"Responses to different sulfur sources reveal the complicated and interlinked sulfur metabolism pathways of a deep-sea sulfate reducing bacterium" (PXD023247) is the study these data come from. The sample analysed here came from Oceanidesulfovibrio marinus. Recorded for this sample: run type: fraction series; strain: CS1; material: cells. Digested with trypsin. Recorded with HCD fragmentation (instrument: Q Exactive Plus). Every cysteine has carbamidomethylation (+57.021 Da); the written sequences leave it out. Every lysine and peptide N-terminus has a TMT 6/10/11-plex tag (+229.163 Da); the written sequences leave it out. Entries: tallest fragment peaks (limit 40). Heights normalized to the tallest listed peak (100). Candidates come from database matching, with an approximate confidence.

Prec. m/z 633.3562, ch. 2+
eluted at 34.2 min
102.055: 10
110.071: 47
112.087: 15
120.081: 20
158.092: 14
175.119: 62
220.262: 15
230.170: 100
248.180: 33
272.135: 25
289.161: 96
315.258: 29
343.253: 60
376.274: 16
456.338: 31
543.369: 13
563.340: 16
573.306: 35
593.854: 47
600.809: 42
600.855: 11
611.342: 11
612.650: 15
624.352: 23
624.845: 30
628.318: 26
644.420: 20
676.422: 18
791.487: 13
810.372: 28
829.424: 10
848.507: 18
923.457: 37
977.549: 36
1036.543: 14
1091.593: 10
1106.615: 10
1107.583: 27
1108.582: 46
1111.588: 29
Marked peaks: 175.119 is y1, 289.161 is y2, 810.372 is y7, 923.457 is y8, 343.253 is b1, 456.338 is b2, 543.369 is b3, 644.420 is b4, 791.487 is b5, 848.507 is b6, 977.549 is b7, 1091.593 is b8, 158.092 is y1-NH3, 272.135 is y2-NH3, 315.258 is a1, 624.352 is prec-H2O²⁺, 624.845 is prec-NH3²⁺, 102.055 is E immonium, 112.087 is R-NH3 immonium, 120.081 is F immonium, 230.170 is intact tag
Proposed peptides:
  LISTFGENR (confidence 0.99)
Modifications: only the fixed ones | Molecular formula: C53[13C]4H93N14[15N]O17 | Theoretical neutral mass: 1264.6978 Da | Intensity explained: 60% | Cleavages seen: 8 of 8 | Order taken from the database: none